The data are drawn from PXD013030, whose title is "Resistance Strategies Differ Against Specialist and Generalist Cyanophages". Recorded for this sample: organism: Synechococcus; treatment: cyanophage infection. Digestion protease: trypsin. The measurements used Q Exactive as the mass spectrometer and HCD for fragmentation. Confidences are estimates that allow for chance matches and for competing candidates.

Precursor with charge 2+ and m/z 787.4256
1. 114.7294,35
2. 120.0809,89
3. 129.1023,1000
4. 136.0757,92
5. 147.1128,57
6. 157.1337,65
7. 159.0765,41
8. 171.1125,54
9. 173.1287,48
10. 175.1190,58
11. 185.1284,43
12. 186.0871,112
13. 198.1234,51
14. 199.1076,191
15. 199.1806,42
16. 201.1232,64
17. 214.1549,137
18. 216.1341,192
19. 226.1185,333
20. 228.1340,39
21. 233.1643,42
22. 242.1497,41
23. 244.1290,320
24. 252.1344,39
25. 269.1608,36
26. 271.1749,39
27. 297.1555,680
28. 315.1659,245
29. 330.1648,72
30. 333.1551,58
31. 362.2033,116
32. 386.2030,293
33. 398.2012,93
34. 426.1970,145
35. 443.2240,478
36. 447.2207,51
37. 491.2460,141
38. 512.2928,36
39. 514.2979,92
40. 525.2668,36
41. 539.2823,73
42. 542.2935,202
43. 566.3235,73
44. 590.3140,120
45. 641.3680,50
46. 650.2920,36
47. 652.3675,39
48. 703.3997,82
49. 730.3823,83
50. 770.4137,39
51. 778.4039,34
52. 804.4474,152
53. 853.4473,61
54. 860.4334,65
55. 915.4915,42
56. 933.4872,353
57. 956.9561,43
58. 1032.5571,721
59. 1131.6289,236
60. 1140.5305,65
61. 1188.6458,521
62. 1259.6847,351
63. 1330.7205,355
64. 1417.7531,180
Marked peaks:
- 147.1128: y_1
- 362.2033: y_4
- 491.2460: y_5
- 590.3140: y_6
- 703.3997: y_7
- 804.4474: y_8
- 933.4872: y_9
- 1032.5571: y_10
- 1131.6289: y_11
- 1188.6458: y_12
- 1259.6847: y_13
- 1330.7205: y_14
- 1417.7531: y_15
- 244.1290: b_2
- 315.1659: b_3
- 386.2030: b_4
- 443.2240: b_5
- 542.2935: b_6
- 641.3680: b_7
- 201.1232: y_2-NH3
- 226.1185: b_2-H2O
- 297.1555: b_3-H2O
- 853.4473: b_9-H2O
- 129.1023: a_1
- 216.1341: a_2
- 514.2979: a_6
- 159.0765: int. SA
- 228.1340: int. AGV
- 330.1648: int. VET
Plausible peptides:
  [Carbamidomethyl]-VSAAGVVETLVESGAK, probability 75%